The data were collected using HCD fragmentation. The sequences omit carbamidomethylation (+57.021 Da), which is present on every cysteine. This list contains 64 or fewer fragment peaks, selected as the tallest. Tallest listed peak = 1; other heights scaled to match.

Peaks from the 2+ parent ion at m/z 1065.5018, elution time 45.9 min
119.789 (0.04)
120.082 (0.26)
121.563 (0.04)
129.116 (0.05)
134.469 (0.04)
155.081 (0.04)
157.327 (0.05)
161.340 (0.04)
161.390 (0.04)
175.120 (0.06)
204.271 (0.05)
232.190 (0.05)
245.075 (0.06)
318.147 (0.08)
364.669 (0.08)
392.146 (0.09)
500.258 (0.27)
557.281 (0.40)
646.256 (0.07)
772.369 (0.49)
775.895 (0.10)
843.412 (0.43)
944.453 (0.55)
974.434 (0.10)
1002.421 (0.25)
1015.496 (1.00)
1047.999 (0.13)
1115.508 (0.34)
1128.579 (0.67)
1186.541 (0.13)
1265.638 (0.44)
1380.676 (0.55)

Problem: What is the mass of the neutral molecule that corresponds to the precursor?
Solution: Mass (neutral) 2128.989 Da, computed as (m/z − 1.00728) × 2.

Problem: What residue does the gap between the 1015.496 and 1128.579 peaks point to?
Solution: gap=113.083; residue=leucine or isoleucine (L/I); residue mass=113.084

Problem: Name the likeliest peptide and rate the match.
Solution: STFEDAVDHLATASQGPGGGGR [confident]

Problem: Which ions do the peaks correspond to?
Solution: 120.08 F immonium | 155.08 internal GP | 175.12 y1 | 318.15 b3-H2O | 392.15 internal FED | 500.26 y6 | 557.28 y7 | 772.37 y9 | 775.90 y17 2+ | 843.41 y10 | 944.45 y11 | 1002.42 b9 | 1015.50 y12 | 1115.51 b10 | 1128.58 y13 | 1186.54 b11 | 1265.64 y14 | 1380.68 y15

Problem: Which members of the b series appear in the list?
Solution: b9, b10 and b11.

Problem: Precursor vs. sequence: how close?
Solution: The theoretical m/z is 1065.4960, which gives an error of +5.5 ppm.

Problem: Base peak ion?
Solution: The peak at m/z 1015.496 belongs to y12, i.e. the last 12 residues (ATASQGPGGGGR), charge 1+.